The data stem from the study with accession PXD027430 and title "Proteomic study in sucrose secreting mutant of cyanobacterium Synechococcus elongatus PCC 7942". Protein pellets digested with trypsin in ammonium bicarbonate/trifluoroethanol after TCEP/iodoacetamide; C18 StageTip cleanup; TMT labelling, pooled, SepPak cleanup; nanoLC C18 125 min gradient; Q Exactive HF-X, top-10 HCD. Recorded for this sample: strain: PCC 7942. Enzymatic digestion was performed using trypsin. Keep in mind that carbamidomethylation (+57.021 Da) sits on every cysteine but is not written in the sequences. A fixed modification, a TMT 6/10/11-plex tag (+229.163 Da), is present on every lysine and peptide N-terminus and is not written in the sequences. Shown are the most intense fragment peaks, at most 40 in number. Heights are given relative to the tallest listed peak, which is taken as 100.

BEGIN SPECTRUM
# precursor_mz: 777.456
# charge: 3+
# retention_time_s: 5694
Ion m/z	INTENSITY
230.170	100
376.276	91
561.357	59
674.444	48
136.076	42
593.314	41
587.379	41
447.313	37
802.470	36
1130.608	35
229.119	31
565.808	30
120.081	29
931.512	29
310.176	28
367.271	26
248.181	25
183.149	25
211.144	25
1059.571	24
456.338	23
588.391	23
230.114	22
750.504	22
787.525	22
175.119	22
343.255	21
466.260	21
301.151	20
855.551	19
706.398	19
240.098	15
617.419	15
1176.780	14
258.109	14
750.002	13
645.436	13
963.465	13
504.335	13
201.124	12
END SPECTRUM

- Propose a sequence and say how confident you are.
  LLMSQEQAITQAILNAK
Probability correct: 99%

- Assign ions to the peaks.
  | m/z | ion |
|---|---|
| 230.114 | internal-TQ |
| 230.170 | whole tag |
| 240.098 | internal-QE-H2O |
| 258.109 | internal-QE |
| 301.151 | internal-TQA |
| 343.255 | b_1 |
| 376.276 | y_1 |
| 447.313 | y_2 |
| 456.338 | b_2 |
| 561.357 | y_3 |
| 587.379 | b_3 |
| 674.444 | y_4 |
| 787.525 | y_5 |
| 802.470 | b_5 |
| 931.512 | b_6 |
| 1059.571 | b_7 |
| 1130.608 | b_8 |